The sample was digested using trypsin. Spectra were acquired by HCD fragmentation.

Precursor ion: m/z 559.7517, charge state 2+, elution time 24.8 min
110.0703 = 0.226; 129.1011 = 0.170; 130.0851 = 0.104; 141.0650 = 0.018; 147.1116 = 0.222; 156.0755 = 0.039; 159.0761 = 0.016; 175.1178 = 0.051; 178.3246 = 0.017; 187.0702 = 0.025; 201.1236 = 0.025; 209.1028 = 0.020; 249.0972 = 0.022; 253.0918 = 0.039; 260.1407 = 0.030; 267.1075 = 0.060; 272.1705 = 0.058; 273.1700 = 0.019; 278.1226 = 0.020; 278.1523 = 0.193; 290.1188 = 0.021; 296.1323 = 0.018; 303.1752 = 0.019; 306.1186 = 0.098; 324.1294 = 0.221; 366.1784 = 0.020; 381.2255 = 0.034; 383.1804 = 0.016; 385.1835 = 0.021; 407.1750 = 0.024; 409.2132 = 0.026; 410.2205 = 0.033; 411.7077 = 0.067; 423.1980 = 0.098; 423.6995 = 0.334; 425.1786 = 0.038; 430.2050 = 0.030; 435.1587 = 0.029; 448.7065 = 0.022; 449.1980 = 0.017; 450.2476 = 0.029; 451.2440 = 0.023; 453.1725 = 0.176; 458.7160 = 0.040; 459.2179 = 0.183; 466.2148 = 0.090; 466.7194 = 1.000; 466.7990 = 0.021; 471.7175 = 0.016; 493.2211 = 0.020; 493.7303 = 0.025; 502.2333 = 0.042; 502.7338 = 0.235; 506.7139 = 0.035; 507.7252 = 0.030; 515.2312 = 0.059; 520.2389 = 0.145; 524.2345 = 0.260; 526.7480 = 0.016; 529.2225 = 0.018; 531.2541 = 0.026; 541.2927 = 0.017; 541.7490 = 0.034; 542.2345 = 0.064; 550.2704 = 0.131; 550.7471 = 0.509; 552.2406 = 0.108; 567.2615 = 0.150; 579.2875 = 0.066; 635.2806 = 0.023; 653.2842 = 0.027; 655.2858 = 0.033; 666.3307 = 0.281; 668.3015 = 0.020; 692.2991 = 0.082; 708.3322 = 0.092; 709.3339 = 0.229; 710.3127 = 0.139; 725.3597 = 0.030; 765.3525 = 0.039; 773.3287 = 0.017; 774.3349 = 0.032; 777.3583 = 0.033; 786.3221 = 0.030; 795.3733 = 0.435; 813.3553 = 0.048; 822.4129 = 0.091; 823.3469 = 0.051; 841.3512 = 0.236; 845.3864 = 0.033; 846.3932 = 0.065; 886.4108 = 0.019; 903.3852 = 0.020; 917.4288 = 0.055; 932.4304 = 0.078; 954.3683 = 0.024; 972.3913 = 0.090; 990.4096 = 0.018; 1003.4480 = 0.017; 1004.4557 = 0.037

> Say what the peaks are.
y1 147.1116
y2 278.1523
y4 466.2148
y5 567.2615
y6 666.3307
y7 795.3733
y8 932.4304
y8 2+ 466.7194
y9 2+ 524.2345
b2 187.0702
b3 324.1294
b4 453.1725
b5 552.2406
b6 653.2842
b7 710.3127
b8 841.3512
b9 972.3913
y1-H2O 129.1011
y1-NH3 130.0851
y2-H2O 260.1407
y7-H2O 777.3583
y9-H2O 2+ 515.2312
b3-H2O 306.1186
b4-H2O 435.1587
b6-H2O 635.2806
b7-H2O 692.2991
b8-H2O 823.3469
a2 159.0761
a3 296.1323
a4 425.1786
a8 813.3553
parent-H2O 2+ 550.7471
internal HE-H2O 249.0972
internal DH 253.0918
internal HE 267.1075
internal TGM 290.1188
internal HEV 366.1784
imm H 110.0703

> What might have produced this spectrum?
1. ADHEVTGMMK	0.99
Probable co-eluting peptide: LSAHEEFAGR [z=2] - y1 175.1178, b2 201.1236, y3 303.1752, y4 450.2476, y5 579.2875, y6 708.3322, y7 845.3864